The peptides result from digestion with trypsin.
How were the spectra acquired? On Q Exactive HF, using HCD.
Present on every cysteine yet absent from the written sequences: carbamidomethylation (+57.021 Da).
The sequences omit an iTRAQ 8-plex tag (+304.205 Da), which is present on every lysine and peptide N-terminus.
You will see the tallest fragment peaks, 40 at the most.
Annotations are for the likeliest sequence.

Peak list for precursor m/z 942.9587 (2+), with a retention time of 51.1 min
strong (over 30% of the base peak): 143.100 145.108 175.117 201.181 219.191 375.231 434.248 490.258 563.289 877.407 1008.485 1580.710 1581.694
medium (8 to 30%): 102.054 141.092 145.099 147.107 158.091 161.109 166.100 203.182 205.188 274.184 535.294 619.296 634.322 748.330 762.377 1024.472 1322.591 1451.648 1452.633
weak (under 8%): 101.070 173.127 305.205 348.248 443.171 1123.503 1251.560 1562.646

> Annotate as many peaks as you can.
{"y3": 375.231, "b1": 434.248, "y1": 175.117, "y8": 1008.485, "b2": 563.289, "b5": 877.407, "y4": 490.258, "y11": 1322.591, "imm(E)": 102.054, "y12": 1451.648, "y5": 619.296, "b4": 762.377, "b3": 634.322, "b6": 1024.472, "a2": 535.294, "y1-NH3": 158.091, "y2": 274.184, "y6": 748.330, "y9": 1123.503, "y10": 1251.560, "imm(Q)": 101.070}

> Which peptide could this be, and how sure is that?
EEAQDFLEEDTVR (secure, 99%)

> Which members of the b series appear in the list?
b1, b2, b3, b4, b5 and b6.

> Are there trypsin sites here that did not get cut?
Count: 0.

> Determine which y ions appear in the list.
y1, y2, y3, y4, y5, y6, y8, y9, y10, y11 and y12.